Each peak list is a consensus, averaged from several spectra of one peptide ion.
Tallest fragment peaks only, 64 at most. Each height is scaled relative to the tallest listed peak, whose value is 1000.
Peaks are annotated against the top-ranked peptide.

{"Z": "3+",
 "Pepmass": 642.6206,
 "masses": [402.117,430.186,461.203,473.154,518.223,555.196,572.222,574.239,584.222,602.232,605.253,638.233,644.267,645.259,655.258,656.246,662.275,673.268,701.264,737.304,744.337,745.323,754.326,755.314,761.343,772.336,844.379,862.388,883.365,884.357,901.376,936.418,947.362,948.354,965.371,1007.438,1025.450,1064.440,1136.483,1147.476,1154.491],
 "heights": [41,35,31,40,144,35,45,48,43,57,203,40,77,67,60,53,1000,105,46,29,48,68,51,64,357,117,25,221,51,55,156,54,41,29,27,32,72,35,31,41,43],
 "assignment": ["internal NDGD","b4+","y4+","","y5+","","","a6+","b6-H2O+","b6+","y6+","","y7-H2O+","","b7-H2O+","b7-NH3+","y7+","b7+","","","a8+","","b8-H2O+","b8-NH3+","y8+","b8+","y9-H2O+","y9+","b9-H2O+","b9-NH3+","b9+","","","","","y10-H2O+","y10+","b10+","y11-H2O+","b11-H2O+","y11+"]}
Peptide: SLNDGDAVEYTVGSGNDGR, confident
Formula: C77H120N24O34
Calculated monoisotopic mass: 1924.8399 Da
Explained intensity: 86%
Stretches of unproven order: S1-D4, G5-D6, N16-R19

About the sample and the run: Sample origin: Zea mays. Fragmentation = CID.